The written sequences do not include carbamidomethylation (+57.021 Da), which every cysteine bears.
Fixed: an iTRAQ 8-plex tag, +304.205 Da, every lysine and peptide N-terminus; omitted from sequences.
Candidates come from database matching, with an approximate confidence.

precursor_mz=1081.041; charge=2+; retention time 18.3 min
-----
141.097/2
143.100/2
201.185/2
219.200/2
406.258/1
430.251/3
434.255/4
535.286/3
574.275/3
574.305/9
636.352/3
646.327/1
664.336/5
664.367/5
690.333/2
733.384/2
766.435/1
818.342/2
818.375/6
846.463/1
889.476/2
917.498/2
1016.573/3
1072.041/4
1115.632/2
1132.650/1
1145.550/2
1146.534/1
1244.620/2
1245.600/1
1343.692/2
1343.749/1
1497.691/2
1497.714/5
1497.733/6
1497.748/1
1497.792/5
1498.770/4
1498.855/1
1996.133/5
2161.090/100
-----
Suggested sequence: ETEPGVVVLDEDGSPASR
Confidence: 99%
Could also be: nothing close
Chemical formula: C84[13C]7H149N24[15N]O35
Theoretical neutral mass: 2160.0853 Da
Matched intensity: 73%
Bonds covered: 10 of 17
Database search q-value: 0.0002
Protein match: Amidase domain-containing protein (Ahy_B10g100801, A0A444WXX6)
Position in protein: 84-101
Protein's organism: Arachis hypogaea
Observed mass: 2160.067 Da
Stretches of unproven order: P4-G5, L9-D10, E11-D12, G13-S14, P15-R18
Peaks accounted for:
406.258	a1
430.251	y4
434.255	b1
535.286	b2
574.305	y6
636.352	a3
646.327	b3-H2O
664.336	b3
818.375	y8
917.498	b6
1016.573	b7
1072.041	precursor-H2O++
1115.632	b8
1145.550	y11
1244.620	y12
1343.692	y13
1343.749	b10
1497.748	y15
2161.090	precursor

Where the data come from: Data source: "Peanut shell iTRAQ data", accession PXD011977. This sample is of Arachis hypogaea origin. Proteolysis was carried out with trypsin. Instrument = TripleTOF 5600.